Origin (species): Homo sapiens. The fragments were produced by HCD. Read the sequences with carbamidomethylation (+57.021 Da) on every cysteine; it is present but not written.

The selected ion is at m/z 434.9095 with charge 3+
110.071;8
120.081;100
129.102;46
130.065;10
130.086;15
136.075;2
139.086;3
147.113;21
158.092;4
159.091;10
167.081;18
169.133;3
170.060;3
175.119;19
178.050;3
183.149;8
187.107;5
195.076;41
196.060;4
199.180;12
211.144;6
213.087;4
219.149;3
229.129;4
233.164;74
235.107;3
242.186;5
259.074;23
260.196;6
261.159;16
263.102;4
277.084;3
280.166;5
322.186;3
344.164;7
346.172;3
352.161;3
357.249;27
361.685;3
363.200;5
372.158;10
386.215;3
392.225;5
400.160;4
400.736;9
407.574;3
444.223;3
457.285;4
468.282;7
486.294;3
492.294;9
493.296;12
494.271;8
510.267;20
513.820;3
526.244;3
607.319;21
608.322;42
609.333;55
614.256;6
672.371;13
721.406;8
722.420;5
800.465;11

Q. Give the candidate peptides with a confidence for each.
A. EM(+15.99)IIKWEPLK (99%)

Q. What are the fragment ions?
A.
| m/z | ion |
|---|---|
| 129.102 | y1-H2O |
| 130.086 | y1-NH3 |
| 147.113 | y1 |
| 159.091 | immonium W |
| 213.087 | b2-CH4SO |
| 242.186 | y2-H2O |
| 259.074 | b2-H2O |
| 260.196 | y2 |
| 277.084 | b2 |
| 357.249 | y3 |
| 372.158 | b3-H2O |
| 392.225 | y6-NH3++ |
| 400.736 | y6++ |
| 444.223 | int(KWE) |
| 468.282 | y4-H2O |
| 486.294 | y4 |
| 513.820 | y8++ |
| 672.371 | y5 |
| 800.465 | y6 |

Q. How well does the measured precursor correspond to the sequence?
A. theoretical_mz=434.9091; error=+1.0 ppm.

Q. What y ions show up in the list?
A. y1, y2, y3, y4, y5, y6 and y8.

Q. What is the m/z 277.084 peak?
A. m/z: 277.084 | Ion: b2 | Description: the first 2 residues (EM), charge 1+